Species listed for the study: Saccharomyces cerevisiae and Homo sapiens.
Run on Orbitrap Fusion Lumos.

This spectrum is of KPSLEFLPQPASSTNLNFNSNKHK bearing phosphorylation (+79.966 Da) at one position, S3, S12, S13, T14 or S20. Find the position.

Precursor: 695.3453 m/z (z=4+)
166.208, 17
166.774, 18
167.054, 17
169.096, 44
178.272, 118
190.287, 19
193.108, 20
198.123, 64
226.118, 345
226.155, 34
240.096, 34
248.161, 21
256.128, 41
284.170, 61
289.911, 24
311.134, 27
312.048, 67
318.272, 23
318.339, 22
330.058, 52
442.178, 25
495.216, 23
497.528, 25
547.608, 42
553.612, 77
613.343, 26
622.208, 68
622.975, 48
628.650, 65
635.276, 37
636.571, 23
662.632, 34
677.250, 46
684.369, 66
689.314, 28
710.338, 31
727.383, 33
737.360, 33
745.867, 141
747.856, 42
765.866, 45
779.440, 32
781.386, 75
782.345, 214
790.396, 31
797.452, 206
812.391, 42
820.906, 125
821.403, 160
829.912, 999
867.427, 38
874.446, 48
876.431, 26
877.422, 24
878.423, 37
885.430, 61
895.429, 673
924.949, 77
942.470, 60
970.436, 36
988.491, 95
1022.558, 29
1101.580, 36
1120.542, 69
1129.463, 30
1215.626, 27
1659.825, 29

Take y13^2+ at 745.867, y15^2+ at 829.912 and b7 at 895.429: this evidence fits S3 and not S12. When tested against y13^2+ at 745.867, y15^2+ at 829.912 and b7 at 895.429, the placement at S3 holds and the placement at S13 does not. The signal assigned to y13^2+ at 745.867, y15^2+ at 829.912 and b7 at 895.429 is compatible with S3 and not with T14. The peptide is KPS(+79.97)LEFLPQPASSTNLNFNSNKHK; the site is S3.

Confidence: firm, 99%
Matched peaks:
| m/z | ion |
|---|---|
| 169.096 | internal PA |
| 198.123 | y3-NH3^2+ |
| 226.118 | internal PQ |
| 226.155 | b2 |
| 256.128 | internal PAS |
| 284.170 | y2 |
| 553.612 | y15^3+ |
| 613.343 | y5 |
| 628.650 | y17^3+ |
| 635.276 | b5 |
| 684.369 | b6-H3PO4 |
| 727.383 | y6 |
| 737.360 | y13-NH3^2+ |
| 745.867 | y13^2+ |
| 781.386 | y14^2+ |
| 782.345 | b6 |
| 797.452 | b7-H3PO4 |
| 820.906 | y15-H2O^2+ |
| 821.403 | y15-NH3^2+ |
| 829.912 | y15^2+ |
| 867.427 | a7 |
| 874.446 | y7 |
| 877.422 | b7-H2O |
| 885.430 | y16-NH3^2+ |
| 895.429 | b7 |
| 942.470 | y17^2+ |
| 988.491 | y8 |
| 1022.558 | b9-H3PO4 |
| 1101.580 | y9 |
| 1120.542 | b9 |
| 1215.626 | y10 |